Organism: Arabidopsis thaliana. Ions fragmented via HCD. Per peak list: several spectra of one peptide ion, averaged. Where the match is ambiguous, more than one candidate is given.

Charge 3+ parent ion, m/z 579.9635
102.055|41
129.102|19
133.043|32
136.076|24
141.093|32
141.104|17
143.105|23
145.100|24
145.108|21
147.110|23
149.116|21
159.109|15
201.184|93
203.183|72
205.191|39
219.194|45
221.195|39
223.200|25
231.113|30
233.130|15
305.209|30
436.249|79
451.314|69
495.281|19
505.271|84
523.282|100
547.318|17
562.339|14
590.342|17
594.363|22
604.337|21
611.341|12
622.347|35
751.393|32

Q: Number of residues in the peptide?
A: A total of 9 residues.

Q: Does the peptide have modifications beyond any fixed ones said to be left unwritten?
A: Yep: an iTRAQ 8-plex tag on the N-terminus, carbamidomethylation on C8 and an iTRAQ 8-plex tag on K9.

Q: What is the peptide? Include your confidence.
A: (+304.21)-MSVEFDNC(+57.02)K(+304.21), almost certain

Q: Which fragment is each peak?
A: 102.055 = imm. E, 133.043 = imm. C(cam), 305.209 = intact tag, 436.249 = b1, 451.314 = y1, 495.281 = a2, 505.271 = b2-H2O, 523.282 = b2, 604.337 = b3-H2O, 611.341 = y2, 622.347 = b3, 751.393 = b4

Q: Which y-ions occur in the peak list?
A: y1 and y2.